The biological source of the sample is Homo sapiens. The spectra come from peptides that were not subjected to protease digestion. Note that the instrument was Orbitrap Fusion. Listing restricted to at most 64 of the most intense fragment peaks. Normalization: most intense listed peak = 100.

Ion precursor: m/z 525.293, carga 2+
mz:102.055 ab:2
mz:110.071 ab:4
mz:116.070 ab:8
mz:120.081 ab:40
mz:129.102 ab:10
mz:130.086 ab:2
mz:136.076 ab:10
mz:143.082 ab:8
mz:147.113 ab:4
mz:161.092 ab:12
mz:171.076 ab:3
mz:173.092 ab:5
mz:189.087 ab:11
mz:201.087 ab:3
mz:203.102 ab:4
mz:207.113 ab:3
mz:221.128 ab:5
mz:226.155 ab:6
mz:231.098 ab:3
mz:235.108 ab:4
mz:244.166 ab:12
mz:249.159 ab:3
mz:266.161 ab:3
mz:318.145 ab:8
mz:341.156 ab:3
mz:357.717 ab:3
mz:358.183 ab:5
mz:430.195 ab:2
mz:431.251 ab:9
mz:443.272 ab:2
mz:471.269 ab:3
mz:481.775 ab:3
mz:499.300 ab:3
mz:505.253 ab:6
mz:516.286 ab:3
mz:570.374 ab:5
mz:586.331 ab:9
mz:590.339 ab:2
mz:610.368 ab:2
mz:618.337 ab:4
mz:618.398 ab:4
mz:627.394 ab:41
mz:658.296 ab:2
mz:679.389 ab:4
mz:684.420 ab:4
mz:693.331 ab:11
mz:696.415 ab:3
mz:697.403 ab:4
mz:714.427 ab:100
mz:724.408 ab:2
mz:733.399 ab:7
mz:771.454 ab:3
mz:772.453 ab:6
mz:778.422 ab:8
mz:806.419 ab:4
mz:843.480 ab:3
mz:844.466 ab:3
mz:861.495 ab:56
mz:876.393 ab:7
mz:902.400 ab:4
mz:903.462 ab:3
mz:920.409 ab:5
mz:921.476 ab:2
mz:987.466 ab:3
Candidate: STFSGGRIPK - near certain
Mods: none; Monoisotopic mass: 1048.5665 Da; Explained intensity: 73%; Cleavages seen: 8 of 9; Protein: Protein MCM10 homolog (MCM10, Q7L590); Protein positions: 432-441; Species: Homo sapiens; Residues whose order the peaks leave open: G6-R7
Explained peaks:
y1	147.113
y2	244.166
y5	570.374
y6	627.394
y7	714.427
y7++	357.717
y8	861.495
y8++	431.251
y9++	481.775
b2	189.087
b7	693.331
b8	806.419
b9	903.462
y1-H2O	129.102
y1-NH3	130.086
y2-H2O	226.155
y6-NH3	610.368
y7-H2O	696.415
y7-NH3	697.403
y8-H2O	843.480
y8-NH3	844.466
b2-H2O	171.076
b3-H2O	318.145
a2	161.092
a8	778.422
parent-H2O++	516.286
internal-FS-CO	207.113
internal-FS	235.108
internal-SGGR	358.183
imm F	120.081